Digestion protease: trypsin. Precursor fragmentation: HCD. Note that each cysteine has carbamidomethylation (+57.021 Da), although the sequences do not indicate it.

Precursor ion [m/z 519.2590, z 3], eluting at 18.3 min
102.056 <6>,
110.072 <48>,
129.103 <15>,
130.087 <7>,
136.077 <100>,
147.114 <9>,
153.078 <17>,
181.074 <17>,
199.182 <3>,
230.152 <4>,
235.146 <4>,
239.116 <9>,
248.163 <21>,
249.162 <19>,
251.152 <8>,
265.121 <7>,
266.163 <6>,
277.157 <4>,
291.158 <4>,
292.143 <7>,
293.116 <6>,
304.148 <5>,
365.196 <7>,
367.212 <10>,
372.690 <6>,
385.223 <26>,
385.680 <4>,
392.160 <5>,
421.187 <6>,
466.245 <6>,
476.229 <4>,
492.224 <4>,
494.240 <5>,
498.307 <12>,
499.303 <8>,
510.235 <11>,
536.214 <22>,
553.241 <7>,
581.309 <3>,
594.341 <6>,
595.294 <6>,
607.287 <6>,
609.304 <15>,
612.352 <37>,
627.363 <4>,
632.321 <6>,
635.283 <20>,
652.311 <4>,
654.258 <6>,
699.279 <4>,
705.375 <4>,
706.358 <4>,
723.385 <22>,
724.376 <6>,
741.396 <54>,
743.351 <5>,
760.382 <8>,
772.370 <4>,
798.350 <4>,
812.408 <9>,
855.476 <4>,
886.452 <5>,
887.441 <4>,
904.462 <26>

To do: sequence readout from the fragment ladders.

Neutral precursor mass: 1554.755 Da, from m/z 519.2590 at charge 3+.

Take water plus a proton (19.018) as the start and read the y series from the C-terminus:
y1 147.114: +128.096 = K
y2 248.163: +101.049 = T
y3 385.223: +137.060 = H
y4 498.307: +113.084 = L/I
y5 612.352: +114.045 = N
y6 741.396: +129.044 = E
y7 904.462: +163.066 = Y
Last y -> MH+ (whole peptide): 651.30 = a gap (residues unknown)

b ladder as read from the N-terminus, with a proton (1.007) as the base:
b1 181.074: +180.067 = H with the terminal +43.01
b? 553.241: +372.167 = tentatively W + W
b? 652.311: +99.070 = V

Combined: [Carbamyl]-H[gap 372.167]VYENLHTK. These steps give only the mass of each gap. Mass does not tell L from I, so L stands for either.

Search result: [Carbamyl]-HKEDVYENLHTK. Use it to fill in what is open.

The gap of 372.167 is KED, calculated 372.164.
Its calculated mass is 1554.743 Da, and the precursor gives 1554.755.

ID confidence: 0.90
What each peak is: y(1) at 147.114; y(2) at 248.163; y(3) at 385.223; y(4) at 498.307; y(5) at 612.352; y(6) at 741.396; y(7) at 904.462; b(1) at 181.074; b(4) at 553.241; b(5) at 652.311; y(1)-H2O at 129.103; y(1)-NH3 at 130.087; y(2)-H2O at 230.152; y(3)-H2O at 367.212; y(5)-H2O at 594.341; y(6)-H2O at 723.385; y(6)-NH3 at 724.376; y(7)-H2O at 886.452; y(7)-NH3 at 887.441; b(2)-H2O at 291.158; b(2)-NH3 at 292.143; b(3)-NH3 at 421.187; b(4)-NH3 at 536.214; b(5)-NH3 at 635.283; b(6)-NH3 at 798.350; a(1) at 153.078; HT internal at 239.116; LH internal at 251.152; YE-CO internal at 265.121; YE internal at 293.116; NLH internal at 365.196; NLHT internal at 466.245; ENLH internal at 494.240; Imm-E at 102.056; Imm-H at 110.072; Imm-Y at 136.077